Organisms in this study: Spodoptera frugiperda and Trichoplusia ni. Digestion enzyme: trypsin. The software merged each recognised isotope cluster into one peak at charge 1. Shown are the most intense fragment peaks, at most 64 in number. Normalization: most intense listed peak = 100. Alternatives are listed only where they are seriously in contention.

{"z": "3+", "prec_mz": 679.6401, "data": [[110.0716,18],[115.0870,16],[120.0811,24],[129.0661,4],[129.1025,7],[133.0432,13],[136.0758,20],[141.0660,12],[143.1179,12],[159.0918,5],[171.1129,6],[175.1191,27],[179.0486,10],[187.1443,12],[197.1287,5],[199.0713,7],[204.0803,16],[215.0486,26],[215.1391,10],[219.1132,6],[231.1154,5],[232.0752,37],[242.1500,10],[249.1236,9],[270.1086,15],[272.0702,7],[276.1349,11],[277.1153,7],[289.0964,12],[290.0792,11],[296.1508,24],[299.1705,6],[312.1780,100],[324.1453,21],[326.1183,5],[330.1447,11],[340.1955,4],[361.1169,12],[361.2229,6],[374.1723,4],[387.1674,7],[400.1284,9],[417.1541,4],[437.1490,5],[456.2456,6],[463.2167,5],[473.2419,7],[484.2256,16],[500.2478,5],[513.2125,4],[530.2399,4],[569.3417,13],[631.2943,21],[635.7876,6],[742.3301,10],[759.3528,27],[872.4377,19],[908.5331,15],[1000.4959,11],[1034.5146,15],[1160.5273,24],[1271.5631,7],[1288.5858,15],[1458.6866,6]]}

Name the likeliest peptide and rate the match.
AC(+57.02)EFAGIQC(+57.02)QIQFGDHR (high)

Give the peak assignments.
110.0716 → H immonium
120.0811 → F immonium
129.0661 → internal AG
133.0432 → C(cam) immonium
143.1179 → internal GI-CO
171.1129 → internal GI
175.1191 → y1
204.0803 → a2
219.1132 → internal FA
232.0752 → b2
242.1500 → internal IQ
272.0702 → internal C(+57.02)E-H2O
276.1349 → internal QF
289.0964 → internal QC(+57.02)
290.0792 → internal C(+57.02)E
299.1705 → internal GIQ
312.1780 → y2
361.1169 → b3
417.1541 → internal QC(+57.02)Q
437.1490 → internal C(+57.02)EF
484.2256 → y4
530.2399 → internal IQC(+57.02)Q
631.2943 → y5
635.7876 → y10-H2O^2
742.3301 → y6-NH3
759.3528 → y6
872.4377 → y7
1000.4959 → y8
1160.5273 → y9
1271.5631 → y10-NH3
1288.5858 → y10
1458.6866 → y12